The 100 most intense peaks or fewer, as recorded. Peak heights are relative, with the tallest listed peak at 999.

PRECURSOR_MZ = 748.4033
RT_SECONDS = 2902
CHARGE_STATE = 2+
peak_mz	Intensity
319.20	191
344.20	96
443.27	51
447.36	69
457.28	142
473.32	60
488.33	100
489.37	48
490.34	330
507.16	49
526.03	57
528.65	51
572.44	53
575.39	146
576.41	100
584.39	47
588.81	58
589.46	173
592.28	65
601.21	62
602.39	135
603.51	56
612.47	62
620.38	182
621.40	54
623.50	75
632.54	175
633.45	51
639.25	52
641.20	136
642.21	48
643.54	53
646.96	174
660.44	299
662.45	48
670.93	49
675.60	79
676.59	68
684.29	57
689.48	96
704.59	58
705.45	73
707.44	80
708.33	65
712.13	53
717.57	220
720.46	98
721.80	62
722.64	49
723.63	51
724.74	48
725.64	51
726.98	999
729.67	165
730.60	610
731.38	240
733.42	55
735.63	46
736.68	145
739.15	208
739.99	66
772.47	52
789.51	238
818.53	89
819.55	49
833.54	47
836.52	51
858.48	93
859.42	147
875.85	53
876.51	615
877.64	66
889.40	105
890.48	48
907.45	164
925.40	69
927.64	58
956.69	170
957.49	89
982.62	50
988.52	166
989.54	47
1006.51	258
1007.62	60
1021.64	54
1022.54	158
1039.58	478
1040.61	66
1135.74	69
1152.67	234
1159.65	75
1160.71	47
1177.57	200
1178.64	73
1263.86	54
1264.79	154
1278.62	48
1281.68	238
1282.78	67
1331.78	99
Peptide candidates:
1) TIELYSEAVK[Carbamyl]TAK - 90%
Formula: C66H110N16O23 | Error: -0.6 ppm | Explained intensity: 48% | Backbone bonds with an ion: 10 of 12 | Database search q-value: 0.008 | Protein: Phosphoglycerate kinase (pgk, A0A1M6EF15) | Location: 317-329 | Species: Butyrivibrio fibrisolvens | Neutral mass: 1494.792 Da | Order taken from the database: T1-I2, A12-K13
Annotated peaks: 876.51 -> y8+; 1039.58 -> y9+; 490.34 -> y4+; 660.44 -> y6+; 1006.51 -> b9+; 1281.68 -> y11+; 789.51 -> y7+; 1152.67 -> y10+; 1177.57 -> b10+; 319.20 -> y3+; 620.38 -> b5+; 632.54 -> y11-H2O++; 589.46 -> y5+; 988.52 -> b9-H2O+; 907.45 -> b8+; 1022.54 -> y9-NH3+; 457.28 -> b4+; 602.39 -> b5-H2O+; 889.40 -> b8-H2O+; 1331.78 -> b12-H2O+; 344.20 -> b3+; 858.48 -> y8-H2O+; 707.44 -> b6+; 1159.65 -> b10-H2O+; 1178.64 -> b10+ iso1; 1282.78 -> y11+ iso1; 877.64 -> y8+ iso1; 1040.61 -> y9+ iso1; 592.28 -> a5+; 1007.62 -> b9+ iso1; 473.32 -> y4-NH3+; 603.51 -> b5-H2O+ iso1; 1021.64 -> y9-H2O+; 621.40 -> b5+ iso1; 572.44 -> y5-NH3+; 772.47 -> y7-NH3+; 836.52 -> b7+; 1278.62 -> b11+; 890.48 -> b8-H2O+ iso1; 989.54 -> b9-H2O+ iso1

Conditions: Synthetic consortia of gut-derived bacteria were grown as single cultures, pairwise cultures and four-member communities in YCFA medium with wheat straw fiber or fructose as the carbon source. Proteomes of cell pellets and supernatants were profiled to test how community partners, versus carbon source, shape each species' protein abundance and functional overlap. Conditions of this sample: medium: YCFA medium. Proteins were cut into peptides with trypsin. Fragmentation used: CID. Expect fragment mass errors of up to 0.5 m/z.